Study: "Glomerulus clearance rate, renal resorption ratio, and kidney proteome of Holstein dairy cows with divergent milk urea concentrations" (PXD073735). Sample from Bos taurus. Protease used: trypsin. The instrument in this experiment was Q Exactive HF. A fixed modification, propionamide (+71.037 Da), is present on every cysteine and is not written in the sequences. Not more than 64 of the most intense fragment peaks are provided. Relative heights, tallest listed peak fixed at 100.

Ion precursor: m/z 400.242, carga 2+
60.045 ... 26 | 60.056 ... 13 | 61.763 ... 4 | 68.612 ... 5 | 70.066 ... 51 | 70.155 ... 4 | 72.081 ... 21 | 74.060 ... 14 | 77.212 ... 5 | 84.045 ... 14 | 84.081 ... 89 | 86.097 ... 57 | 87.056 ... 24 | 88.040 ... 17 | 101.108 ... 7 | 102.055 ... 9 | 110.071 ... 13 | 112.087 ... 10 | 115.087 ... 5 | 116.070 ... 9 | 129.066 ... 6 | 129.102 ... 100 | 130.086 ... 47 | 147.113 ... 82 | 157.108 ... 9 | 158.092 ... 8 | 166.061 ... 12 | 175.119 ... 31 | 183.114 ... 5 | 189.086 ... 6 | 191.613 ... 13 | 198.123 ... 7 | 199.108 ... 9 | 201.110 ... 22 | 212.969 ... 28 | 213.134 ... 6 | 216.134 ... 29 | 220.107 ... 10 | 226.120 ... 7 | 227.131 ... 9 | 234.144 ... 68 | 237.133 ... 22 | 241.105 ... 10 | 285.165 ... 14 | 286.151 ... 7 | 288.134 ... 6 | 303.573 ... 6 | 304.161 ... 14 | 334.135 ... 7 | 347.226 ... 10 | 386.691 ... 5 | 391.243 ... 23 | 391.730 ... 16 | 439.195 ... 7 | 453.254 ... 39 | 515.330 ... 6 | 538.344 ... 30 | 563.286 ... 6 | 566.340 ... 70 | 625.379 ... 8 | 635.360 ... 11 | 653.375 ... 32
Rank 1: RQPALSK
Estimated confidence: 0.85
Molecular formula: C34H62N12O10
Backbone bonds with an ion: 4 of 6
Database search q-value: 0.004
Protein: Peptide-methionine (R)-S-oxide reductase (MSRB2, F1MGJ1)
Location: 171-177
Organism: Bos taurus
Peak labels: 60.05 is imm(S), 70.07 is imm(P), 84.05 is imm(Q-NH3), 84.08 is imm(K-NH3), 86.10 is imm(L/I), 101.11 is imm(K), 112.09 is imm(R-NH3), 129.10 is y1-H2O, 130.09 is y1-NH3, 147.11 is y1, 198.12 is int QP-CO, 216.13 is y2-H2O, 226.12 is int QP, 227.13 is b4++, 234.14 is y2, 285.17 is b2, 347.23 is y3, 391.24 is prec-H2O++, 391.73 is prec-NH3++, 453.25 is b4, 538.34 is a5, 566.34 is b5, 625.38 is a6, 635.36 is b6-H2O, 653.38 is b6